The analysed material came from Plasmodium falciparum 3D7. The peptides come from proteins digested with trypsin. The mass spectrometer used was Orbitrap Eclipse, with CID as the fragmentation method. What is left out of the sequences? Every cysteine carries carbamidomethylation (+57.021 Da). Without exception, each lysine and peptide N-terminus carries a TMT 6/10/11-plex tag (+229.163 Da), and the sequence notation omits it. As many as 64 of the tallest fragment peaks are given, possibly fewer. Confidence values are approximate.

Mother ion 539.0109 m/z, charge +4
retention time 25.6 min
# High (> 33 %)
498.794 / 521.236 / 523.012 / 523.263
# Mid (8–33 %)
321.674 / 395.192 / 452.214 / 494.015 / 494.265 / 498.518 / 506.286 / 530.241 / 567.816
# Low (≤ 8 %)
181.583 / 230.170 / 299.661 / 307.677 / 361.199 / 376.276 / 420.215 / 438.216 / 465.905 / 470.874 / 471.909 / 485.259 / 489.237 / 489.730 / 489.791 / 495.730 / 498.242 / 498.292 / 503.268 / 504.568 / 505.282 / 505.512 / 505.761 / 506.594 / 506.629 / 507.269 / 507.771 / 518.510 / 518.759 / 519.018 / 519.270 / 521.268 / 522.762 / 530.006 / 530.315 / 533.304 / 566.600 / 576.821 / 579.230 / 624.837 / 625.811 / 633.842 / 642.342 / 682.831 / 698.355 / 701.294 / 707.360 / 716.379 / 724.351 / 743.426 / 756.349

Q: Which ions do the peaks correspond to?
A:
376.28: y1 +K
743.43: y4 +THE
498.79: y6++ +PR
625.81: y8++ +SS[+79.9663]
682.83: y9++ +N
756.35: y10++ +M[+15.9949]
504.57: y10+++
505.28: b3 +SST
642.34: b4 +H
321.67: b4++
395.19: b5++ +M[+15.9949]
452.21: b6++ +N
495.73: b7++ +S
579.23: b8++ +S[+79.9663]
470.87: b10+++ +PR
489.79: y6-H2O++
533.30: y7-H3PO4++
576.82: y8-H3PO4++
633.84: y9-H3PO4++
707.36: y10-H3PO4++
724.35: y10-CH4SO++
530.24: b8-H3PO4++
523.01: prec-CH4SO++++
230.17: cleaved tag
523.26: prec-CH4SO++++ iso1

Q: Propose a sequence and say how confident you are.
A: SSTHM[+15.9949]NSS[+79.9663]PRTHEK (99%)

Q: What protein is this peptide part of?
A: Uncharacterized protein (PF3D7_1241200, Q8I517), residues 621 to 634.